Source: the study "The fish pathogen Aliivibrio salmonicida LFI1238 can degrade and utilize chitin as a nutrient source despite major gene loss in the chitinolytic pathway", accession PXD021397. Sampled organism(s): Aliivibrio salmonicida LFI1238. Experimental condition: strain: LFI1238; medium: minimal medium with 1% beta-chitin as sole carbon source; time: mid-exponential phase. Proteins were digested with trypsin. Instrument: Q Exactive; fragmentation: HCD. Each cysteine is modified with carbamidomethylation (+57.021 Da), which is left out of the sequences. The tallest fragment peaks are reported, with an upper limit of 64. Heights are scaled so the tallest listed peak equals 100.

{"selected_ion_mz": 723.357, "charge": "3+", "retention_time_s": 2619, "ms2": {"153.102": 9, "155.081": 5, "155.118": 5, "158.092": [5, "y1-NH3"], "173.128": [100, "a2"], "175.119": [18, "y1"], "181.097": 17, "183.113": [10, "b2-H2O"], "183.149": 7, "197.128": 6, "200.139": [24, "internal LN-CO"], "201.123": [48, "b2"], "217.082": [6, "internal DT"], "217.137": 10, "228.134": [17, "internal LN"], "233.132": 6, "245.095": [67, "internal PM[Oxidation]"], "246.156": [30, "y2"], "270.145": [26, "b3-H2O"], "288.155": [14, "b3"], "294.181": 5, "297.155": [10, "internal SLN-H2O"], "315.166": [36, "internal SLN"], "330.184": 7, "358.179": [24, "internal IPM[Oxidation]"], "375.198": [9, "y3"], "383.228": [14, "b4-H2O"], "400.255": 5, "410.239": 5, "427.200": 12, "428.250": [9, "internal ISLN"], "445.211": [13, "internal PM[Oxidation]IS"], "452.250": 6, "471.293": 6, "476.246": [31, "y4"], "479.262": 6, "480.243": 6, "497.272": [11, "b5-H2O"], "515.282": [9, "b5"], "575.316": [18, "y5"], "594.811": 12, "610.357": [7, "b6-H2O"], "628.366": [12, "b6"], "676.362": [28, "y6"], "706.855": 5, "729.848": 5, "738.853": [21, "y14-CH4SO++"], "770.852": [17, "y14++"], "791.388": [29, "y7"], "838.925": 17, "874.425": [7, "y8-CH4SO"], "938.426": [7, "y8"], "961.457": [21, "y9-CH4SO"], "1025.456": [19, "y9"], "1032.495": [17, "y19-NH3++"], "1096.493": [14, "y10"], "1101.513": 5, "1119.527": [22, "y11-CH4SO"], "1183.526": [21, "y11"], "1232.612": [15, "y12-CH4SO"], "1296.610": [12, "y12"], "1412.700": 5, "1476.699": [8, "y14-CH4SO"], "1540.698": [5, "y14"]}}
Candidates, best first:
  SISLNIPM[Oxidation]ISASM[Oxidation]DTVTEAR | firm
PTMs: oxidation on M8 and oxidation on M13 | Molecular formula: C89H154N24O34S2 | Calculated monoisotopic mass: 2167.0501 Da | Bonds covered: 16 of 19 | Taxon: Aliivibrio salmonicida | Precursor neutral mass: 2167.049 Da